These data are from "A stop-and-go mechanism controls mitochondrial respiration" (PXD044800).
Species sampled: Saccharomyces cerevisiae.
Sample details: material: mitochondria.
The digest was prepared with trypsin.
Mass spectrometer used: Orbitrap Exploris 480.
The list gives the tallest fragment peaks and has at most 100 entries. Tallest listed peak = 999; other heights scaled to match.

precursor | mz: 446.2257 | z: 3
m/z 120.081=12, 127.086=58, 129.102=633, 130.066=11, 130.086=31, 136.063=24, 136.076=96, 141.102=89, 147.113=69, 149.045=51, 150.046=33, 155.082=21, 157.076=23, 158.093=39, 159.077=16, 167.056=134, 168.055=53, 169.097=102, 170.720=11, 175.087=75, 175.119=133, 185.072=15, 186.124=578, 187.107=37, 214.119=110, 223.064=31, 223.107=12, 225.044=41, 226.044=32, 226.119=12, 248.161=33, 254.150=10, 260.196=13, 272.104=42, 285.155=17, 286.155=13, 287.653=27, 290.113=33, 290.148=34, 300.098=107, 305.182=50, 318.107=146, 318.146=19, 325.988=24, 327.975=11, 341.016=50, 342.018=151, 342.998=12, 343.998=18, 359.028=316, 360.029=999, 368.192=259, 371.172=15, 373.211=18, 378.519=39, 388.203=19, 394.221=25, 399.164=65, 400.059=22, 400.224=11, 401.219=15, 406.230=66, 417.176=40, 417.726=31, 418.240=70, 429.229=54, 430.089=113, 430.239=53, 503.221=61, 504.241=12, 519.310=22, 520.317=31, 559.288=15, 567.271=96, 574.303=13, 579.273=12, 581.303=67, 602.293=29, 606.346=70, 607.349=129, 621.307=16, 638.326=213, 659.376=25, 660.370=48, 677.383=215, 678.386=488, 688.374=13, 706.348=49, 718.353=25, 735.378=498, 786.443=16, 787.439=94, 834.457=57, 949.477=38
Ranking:
1) GKW[Oxidation]DVPGYKDR (confidence 0.90)
Modifications: oxidation on W3
Formula: C60H89N17O18
Monoisotopic mass: 1335.6571 Da
Intensity explained: 31%
Cleavages seen: 9 of 10
Measured neutral mass: 1335.655 Da
Order not shown by the fragments: G1-K2
Marked peaks: 175.12 [y1 +R] | 290.15 [y2 +D] | 418.24 [y3 +K] | 581.30 [y4 +Y] | 638.33 [y5 +G] | 735.38 [y6 +P] | 368.19 [y6^2] | 417.73 [y7^2 +V] | 949.48 [y8 +D] | 186.12 [b2 +GK] | 503.22 [b4 +W[Oxidation]D] | 602.29 [b5 +V] | 158.09 [y1-NH3] | 401.22 [y3-NH3] | 718.35 [y6-NH3] | 567.27 [y9-H2O^2] | 169.10 [b2-NH3] | 371.17 [b3-NH3] | 254.15 [internal VPG] | 318.15 [internal PGY] | 417.18 [internal W[Oxidation]DV] | 136.08 [Imm-Y]